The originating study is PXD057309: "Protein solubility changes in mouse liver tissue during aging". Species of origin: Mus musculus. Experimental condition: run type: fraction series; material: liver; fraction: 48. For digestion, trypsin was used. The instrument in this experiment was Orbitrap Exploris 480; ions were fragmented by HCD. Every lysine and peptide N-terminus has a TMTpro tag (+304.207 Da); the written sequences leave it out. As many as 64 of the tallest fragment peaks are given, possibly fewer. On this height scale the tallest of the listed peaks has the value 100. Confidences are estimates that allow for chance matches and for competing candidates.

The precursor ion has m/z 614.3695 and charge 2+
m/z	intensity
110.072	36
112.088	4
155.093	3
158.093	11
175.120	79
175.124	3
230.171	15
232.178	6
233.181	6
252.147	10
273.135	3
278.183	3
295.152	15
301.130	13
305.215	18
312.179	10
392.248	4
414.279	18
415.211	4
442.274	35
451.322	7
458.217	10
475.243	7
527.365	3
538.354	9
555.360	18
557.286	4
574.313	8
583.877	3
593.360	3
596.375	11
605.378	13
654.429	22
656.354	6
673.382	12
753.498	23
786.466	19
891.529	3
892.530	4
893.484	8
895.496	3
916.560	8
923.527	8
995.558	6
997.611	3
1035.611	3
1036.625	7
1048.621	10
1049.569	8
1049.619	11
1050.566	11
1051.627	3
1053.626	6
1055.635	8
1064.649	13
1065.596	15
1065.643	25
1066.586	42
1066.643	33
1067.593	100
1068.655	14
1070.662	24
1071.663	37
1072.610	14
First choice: HIVVYHR (confidence 99%)
Modifications: only the fixed ones
Elemental formula: C51[13C]7H91N15[15N]2O12
Calculated monoisotopic mass: 1226.7209 Da
Precursor error: +2.9 ppm
Matched intensity: 42%
Source protein: Carnitine O-palmitoyltransferase 1, liver isoform (Cpt1a, P97742)
Organism: Mus musculus
Precursor neutral mass: 1226.724 Da
Order not fixed by the main ion series: none
Annotation: y1 (175.120); y2 (312.179); y3 (475.243); y4 (574.313); y5 (673.382); y6 (786.466); b1 (442.274); b2 (555.360); b3 (654.429); b4 (753.498); b5 (916.560); b6 (1053.626); y1-NH3 (158.093); y2-NH3 (295.152); y3-NH3 (458.217); y4-NH3 (557.286); y5-NH3 (656.354); b6-H2O (1035.611); a1 (414.279); a2 (527.365); immonium H (110.072); immonium R-NH3 (112.088); whole tag (305.215)